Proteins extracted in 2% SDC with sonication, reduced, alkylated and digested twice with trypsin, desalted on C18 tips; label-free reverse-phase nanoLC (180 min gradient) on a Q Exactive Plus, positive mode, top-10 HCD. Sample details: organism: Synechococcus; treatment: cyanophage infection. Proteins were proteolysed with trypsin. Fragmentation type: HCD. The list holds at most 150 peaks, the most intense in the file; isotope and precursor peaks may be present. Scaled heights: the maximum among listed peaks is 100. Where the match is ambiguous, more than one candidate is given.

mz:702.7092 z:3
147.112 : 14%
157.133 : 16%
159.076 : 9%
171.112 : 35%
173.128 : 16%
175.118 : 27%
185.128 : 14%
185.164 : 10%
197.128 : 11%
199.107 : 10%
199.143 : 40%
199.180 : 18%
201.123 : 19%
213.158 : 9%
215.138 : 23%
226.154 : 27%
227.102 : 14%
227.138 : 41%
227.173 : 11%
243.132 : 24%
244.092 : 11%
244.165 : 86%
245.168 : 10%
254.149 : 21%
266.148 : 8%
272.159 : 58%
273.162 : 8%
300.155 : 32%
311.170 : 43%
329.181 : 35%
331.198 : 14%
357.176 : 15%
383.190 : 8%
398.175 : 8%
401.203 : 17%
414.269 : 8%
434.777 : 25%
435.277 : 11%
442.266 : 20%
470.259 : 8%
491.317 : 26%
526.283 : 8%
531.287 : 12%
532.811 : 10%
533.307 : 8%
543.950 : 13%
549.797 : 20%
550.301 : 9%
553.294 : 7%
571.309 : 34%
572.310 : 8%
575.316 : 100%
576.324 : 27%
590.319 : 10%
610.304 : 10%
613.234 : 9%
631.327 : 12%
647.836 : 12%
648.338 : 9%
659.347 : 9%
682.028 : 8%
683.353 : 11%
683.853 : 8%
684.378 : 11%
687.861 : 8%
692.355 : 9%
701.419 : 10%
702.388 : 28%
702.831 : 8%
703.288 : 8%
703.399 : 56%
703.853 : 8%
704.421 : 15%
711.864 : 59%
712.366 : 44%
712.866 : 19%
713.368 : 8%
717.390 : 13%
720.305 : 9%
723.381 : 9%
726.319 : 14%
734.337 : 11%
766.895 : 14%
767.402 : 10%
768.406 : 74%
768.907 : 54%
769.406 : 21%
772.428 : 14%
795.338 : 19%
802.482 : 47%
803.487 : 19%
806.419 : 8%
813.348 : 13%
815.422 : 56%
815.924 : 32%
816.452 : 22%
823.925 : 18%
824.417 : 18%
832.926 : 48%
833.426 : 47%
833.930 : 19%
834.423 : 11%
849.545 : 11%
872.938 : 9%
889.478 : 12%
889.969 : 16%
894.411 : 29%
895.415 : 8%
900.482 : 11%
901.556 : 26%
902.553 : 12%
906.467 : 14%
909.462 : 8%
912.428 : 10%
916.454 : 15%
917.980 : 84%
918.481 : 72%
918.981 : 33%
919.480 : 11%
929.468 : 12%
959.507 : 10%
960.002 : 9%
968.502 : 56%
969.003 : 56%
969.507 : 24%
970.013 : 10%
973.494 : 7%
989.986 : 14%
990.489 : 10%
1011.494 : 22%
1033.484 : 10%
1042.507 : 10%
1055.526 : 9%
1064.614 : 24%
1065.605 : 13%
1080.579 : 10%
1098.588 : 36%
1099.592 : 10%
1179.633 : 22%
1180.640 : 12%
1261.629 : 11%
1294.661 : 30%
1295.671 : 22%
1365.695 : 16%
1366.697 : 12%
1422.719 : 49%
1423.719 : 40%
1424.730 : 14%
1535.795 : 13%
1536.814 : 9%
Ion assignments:
- 147.112: y1
- 159.076: TG internal
- 171.112: b1
- 199.143: VV internal
- 215.138: LE-CO internal
- 226.154: y2-H2O
- 227.138: y2-NH3
- 243.132: LE internal
- 244.092: GAD internal
- 244.165: y2
- 245.168: y2 isotope
- 254.149: b2-H2O
- 272.159: b2
- 273.162: b2 isotope
- 300.155: GLE internal
- 311.170: b3-H2O
- 329.181: b3
- 331.198: y3
- 357.176: LGAD internal
- 401.203: TGLE internal
- 414.269: a4
- 442.266: b4
- 532.811: y9++
- 553.294: b5-H2O
- 571.309: b5
- 572.310: b5 isotope
- 575.316: y5
- 576.324: y5 isotope
- 590.319: y10++
- 647.836: y11++
- 648.338: y11++ isotope
- 683.353: y12++
- 683.853: y12++ isotope
- 711.864: y13++
- 712.366: y13++ isotope
- 712.866: y13++ 2nd isotope
- 713.368: y13++ 3rd isotope
- 768.406: y14++
- 768.907: y14++ isotope
- 769.406: y14++ 2nd isotope
- 802.482: y7
- 803.487: y7 isotope
- 806.419: b15-NH3++
- 823.925: y15-H2O++
- 832.926: y15++
- 833.426: y15++ isotope
- 833.930: y15++ 2nd isotope
- 889.478: y16++
- 901.556: y8
- 902.553: y8 isotope
- 909.462: b9-H2O
- 917.980: y17++
- 918.481: y17++ isotope
- 918.981: y17++ 2nd isotope
- 919.480: y17++ 3rd isotope
- 959.507: y18-H2O++
- 960.002: y18-H2O++ isotope
- 968.502: y18++
- 969.003: y18++ isotope
- 969.507: y18++ 2nd isotope
- 970.013: y18++ 3rd isotope
- 1042.507: b10
- 1064.614: y9
- 1179.633: y10
- 1180.640: y10 isotope
- 1294.661: y11
- 1295.671: y11 isotope
- 1365.695: y12
- 1366.697: y12 isotope
- 1422.719: y13
- 1423.719: y13 isotope
- 1424.730: y13 2nd isotope
- 1535.795: y14
Hits:
1. (+57.02)-ITGLELGADDYVVKPFSPK (probable, 90%)
Formula: C97H152N22O30
Theoretical neutral mass: 2105.1045 Da
Matched intensity: 64%
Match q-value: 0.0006
Measured neutral mass: 2105.106 Da
Order not fixed by the main ion series: V13-K14, P15-F16